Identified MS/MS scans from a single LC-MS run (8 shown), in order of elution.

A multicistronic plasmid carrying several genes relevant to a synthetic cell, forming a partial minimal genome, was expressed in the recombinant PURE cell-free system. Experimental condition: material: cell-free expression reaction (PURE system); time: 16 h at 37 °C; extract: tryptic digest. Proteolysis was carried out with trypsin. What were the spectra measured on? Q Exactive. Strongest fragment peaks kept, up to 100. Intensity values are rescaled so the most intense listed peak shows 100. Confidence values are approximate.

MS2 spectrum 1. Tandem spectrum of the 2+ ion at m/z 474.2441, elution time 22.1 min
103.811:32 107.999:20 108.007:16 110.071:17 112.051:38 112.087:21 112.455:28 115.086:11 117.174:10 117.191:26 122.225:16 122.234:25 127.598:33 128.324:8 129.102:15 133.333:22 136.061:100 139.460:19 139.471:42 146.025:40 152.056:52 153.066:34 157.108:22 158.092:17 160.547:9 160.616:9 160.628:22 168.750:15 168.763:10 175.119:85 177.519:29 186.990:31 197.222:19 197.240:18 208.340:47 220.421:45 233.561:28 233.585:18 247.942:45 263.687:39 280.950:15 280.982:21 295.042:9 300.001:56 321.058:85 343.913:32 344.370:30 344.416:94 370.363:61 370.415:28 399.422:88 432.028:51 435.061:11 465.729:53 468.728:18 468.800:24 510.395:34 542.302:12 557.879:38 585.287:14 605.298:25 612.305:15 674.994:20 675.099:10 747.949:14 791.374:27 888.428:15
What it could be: {"RWNQSTR": "high, 90%"}
Error: +0.4 ppm | Matched intensity: 13% | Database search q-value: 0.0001 | Order not shown by the fragments: N3-Q4, S5-T6
Fragment matches:
immonium R-NH3 112.087
y1-H2O 157.108
y1-NH3 158.092
y1 175.119
parent-NH3++ 465.729
b4 585.287
y5 605.298
y6 791.374

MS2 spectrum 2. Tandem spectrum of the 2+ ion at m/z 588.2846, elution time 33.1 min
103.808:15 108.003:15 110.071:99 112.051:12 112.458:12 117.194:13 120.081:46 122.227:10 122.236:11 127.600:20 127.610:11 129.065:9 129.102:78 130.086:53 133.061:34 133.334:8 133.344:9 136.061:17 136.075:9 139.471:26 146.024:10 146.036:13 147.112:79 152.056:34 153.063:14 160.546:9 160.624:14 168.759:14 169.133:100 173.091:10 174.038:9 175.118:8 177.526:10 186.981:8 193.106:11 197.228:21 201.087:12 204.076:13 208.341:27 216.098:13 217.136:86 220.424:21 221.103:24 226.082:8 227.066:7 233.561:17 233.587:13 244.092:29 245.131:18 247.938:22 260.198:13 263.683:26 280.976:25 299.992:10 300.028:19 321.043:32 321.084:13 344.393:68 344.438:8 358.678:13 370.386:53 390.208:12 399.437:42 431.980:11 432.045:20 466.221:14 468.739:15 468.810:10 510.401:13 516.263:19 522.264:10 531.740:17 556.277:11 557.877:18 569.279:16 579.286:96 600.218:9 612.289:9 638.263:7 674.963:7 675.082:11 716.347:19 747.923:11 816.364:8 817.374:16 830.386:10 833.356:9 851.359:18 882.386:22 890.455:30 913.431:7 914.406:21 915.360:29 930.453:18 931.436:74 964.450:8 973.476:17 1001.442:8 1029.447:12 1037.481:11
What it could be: {"LMTNHGGGNFK": "very high, 99%"}
Error: -0.6 ppm | Matched intensity: 36% | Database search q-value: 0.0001 | Order not shown by the fragments: G7-N9
Fragment matches:
immonium H 110.071
immonium F 120.081
y1-H2O 129.102
y1-NH3 130.086
y1 147.112
a2 217.136
b2 245.131
y7++ 358.678
y9++ 466.221
y5 522.264
y10++ 531.740
y6 579.286
y7 716.347
y8 830.386
b9 882.386
y9-H2O 913.431
y9-NH3 914.406
y9 931.436
b10 1029.447

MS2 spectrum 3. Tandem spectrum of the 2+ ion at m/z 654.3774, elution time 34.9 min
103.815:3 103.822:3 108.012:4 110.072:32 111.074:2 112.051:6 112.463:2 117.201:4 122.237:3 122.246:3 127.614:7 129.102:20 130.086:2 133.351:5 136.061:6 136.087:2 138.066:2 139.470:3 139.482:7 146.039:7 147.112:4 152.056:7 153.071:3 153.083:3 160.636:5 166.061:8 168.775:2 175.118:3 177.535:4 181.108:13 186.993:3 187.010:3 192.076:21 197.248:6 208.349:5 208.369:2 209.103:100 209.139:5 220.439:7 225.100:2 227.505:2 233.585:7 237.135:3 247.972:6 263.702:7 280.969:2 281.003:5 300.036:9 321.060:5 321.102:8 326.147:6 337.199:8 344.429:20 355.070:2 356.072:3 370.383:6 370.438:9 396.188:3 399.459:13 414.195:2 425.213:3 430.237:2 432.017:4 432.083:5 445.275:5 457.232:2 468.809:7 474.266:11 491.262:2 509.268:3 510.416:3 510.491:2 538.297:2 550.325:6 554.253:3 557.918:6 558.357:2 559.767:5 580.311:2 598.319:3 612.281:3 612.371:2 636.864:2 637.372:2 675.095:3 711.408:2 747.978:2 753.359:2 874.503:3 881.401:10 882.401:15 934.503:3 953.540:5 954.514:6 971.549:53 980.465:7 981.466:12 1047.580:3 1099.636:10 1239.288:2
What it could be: {"AHKPGSATIALNK": "very high, 99%"}
Error: +3.4 ppm | Matched intensity: 41% | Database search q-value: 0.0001 | Order not shown by the fragments: A1-H2, G5-T8
Fragment matches:
immonium H 110.072
immonium H isotope 111.074
y1-H2O 129.102
y1-NH3 130.086
y1 147.112
a2 181.108
b2 209.103
b3 337.199
internal PGSAT 414.195
y4 445.275
y11++ 550.325
y5 558.357
y9 874.503
b10 934.503
y10-H2O 953.540
y10-NH3 954.514
y10 971.549
b11 1047.580
y11 1099.636

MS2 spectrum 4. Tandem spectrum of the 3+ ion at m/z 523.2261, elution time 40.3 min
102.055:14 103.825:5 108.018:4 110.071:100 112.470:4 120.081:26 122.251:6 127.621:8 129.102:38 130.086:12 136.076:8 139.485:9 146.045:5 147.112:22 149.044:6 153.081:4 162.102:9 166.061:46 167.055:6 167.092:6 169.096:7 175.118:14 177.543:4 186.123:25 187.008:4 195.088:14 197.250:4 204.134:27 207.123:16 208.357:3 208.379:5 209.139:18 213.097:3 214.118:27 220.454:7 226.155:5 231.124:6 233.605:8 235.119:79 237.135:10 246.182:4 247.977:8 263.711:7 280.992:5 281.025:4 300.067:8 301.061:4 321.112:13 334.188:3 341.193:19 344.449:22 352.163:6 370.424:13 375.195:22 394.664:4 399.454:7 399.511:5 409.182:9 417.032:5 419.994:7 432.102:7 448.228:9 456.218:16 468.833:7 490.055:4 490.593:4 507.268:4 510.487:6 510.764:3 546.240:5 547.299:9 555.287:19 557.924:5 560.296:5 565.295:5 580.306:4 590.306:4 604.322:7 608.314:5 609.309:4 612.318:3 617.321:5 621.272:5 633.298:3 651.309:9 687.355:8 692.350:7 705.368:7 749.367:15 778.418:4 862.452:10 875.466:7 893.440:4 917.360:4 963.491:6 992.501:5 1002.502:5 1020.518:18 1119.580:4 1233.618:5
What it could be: {"KHYDEDEEFAER": "high, 90%"}
Error: -1.4 ppm | Matched intensity: 19% | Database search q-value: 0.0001 | Order not shown by the fragments: K1-D6, E8-F9, A10-E11
Fragment matches:
immonium E 102.055
immonium H 110.071
immonium F 120.081
immonium Y 136.076
y1 175.118
y3 375.195
b6++ 394.664
y5-H2O 633.298
y5 651.309
b7 917.360

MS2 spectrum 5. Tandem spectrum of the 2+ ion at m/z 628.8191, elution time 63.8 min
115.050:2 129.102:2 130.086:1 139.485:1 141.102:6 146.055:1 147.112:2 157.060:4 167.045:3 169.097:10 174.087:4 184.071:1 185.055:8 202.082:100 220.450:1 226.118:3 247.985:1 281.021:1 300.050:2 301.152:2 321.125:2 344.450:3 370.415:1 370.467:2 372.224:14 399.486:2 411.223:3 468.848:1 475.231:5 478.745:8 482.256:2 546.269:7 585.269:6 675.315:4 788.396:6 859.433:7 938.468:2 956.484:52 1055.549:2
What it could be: {"SNVPALEACPQK": "very high, 99%"}
Error: +0.5 ppm | Matched intensity: 90% | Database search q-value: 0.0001 | Order not shown by the fragments: S1-N2, P10-Q11
Fragment matches:
y1-H2O 129.102
y1-NH3 130.086
internal PA-CO 141.102
y1 147.112
internal PA 169.097
a2 174.087
b2-H2O 184.071
b2-NH3 185.055
b2 202.082
internal PQ 226.118
b3 301.152
y3 372.224
internal PALE 411.223
y4 475.231
y9++ 478.745
y5 546.269
internal PALEAC 585.269
y6 675.315
y7 788.396
y8 859.433
y9-H2O 938.468
y9 956.484
y10 1055.549

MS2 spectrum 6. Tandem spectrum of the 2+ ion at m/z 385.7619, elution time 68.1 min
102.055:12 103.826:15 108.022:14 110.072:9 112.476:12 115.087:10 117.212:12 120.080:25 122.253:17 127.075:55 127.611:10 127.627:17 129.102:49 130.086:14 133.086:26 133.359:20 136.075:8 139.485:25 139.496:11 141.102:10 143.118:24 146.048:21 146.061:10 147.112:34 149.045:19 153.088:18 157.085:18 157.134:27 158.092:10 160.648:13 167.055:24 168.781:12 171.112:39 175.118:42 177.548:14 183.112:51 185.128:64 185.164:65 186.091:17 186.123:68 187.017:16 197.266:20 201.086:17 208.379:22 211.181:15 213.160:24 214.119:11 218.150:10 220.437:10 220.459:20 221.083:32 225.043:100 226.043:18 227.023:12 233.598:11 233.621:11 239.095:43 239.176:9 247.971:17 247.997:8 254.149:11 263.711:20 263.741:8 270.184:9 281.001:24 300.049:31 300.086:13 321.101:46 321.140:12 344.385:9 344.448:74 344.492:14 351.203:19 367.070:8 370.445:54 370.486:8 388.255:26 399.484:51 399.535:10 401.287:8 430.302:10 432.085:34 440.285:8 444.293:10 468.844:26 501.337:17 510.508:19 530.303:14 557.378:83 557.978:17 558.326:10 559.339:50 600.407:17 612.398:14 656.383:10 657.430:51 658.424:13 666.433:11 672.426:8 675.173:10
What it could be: {"IGVLVAAK": "high, 90%"}
Error: +4.0 ppm | Matched intensity: 13% | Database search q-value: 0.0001 | Order not shown by the fragments: V5-A6
Fragment matches:
y1-H2O 129.102
y1-NH3 130.086
a2 143.118
y1 147.112
b2 171.112
y2 218.150
b3 270.184
y4 388.255
y5 501.337
y6 600.407
y7 657.430

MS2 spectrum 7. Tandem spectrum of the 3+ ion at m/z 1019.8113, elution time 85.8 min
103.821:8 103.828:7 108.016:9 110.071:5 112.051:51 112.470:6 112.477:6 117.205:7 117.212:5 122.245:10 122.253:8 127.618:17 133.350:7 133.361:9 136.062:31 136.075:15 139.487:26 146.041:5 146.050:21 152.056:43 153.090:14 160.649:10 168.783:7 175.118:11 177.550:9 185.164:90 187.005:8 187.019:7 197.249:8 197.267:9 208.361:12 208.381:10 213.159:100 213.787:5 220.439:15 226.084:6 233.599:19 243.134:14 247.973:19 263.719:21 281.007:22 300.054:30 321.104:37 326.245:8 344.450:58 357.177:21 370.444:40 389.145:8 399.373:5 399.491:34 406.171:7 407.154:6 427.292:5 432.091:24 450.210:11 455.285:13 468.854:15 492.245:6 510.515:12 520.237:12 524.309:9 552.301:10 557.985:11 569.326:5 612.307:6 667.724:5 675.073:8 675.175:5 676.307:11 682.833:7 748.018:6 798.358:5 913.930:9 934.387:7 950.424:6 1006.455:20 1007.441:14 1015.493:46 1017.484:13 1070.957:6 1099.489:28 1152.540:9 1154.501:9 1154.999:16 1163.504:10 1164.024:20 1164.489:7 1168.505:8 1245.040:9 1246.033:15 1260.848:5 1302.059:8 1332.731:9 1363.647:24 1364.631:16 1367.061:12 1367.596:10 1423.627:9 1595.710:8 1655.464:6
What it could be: {"LVIENYQGEGEMVTMPNHPNKPEMGSR": "very high, 99%"}
Error: -1.1 ppm | Matched intensity: 35% | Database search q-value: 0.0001 | Order not shown by the fragments: L1-V2, G10-V13, T14-M15, P16-N17, P19-K21, P22-E23, M24-S26
Fragment matches:
immonium H 110.071
immonium Y 136.075
y1 175.118
a2 185.164
b2 213.159
b3 326.245
internal IEN 357.177
internal ENY-H2O 389.145
internal NYQ 406.171
internal ENY 407.154
a4 427.292
y4 450.210
b4 455.285
internal IENY 520.237
b5-NH3 552.301
b5 569.326
y6 676.307
y14++ 798.358
y18++ 1006.455
y9 1015.493
y19++ 1070.957
y20++ 1099.489
y10 1152.540
y21-H2O++ 1154.501
y21-NH3++ 1154.999
y21++ 1163.504
y22++ 1245.040
y23++ 1302.059
y12 1363.647
y14 1595.710

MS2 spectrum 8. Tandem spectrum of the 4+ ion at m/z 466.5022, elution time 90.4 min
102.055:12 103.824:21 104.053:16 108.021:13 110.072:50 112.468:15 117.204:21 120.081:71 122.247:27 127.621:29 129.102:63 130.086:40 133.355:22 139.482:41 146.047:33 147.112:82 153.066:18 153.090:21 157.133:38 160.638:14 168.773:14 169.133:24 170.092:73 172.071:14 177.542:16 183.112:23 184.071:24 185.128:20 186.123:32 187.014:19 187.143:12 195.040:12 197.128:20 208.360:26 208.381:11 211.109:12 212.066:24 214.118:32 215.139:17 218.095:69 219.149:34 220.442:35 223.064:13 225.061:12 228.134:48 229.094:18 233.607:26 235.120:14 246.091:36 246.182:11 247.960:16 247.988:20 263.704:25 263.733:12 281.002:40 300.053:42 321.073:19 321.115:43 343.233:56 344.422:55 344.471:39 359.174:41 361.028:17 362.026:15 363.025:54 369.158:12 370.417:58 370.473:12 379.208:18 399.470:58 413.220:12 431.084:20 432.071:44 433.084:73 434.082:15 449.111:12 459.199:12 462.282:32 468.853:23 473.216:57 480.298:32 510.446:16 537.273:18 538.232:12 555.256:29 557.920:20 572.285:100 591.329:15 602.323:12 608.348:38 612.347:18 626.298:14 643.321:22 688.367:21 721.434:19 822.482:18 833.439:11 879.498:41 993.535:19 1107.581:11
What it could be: {"NMINVALNNGTLQHPVK": "very high, 99%"}
Error: -1.9 ppm | Matched intensity: 33% | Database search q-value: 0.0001 | Order not shown by the fragments: N1-M2
Fragment matches:
immonium M 104.053
immonium H 110.072
y1-H2O 129.102
y1-NH3 130.086
y1 147.112
a2 218.095
b2 246.091
y2 246.182
y3 343.233
b3 359.174
internal LQH 379.208
y4-H2O 462.282
b4 473.216
y4 480.298
b5-NH3 555.256
b5 572.285
y5-NH3 591.329
y11-NH3++ 602.323
y5 608.348
b6-NH3 626.298
b6 643.321
y6 721.434
y7 822.482
y8 879.498
y9 993.535
y10 1107.581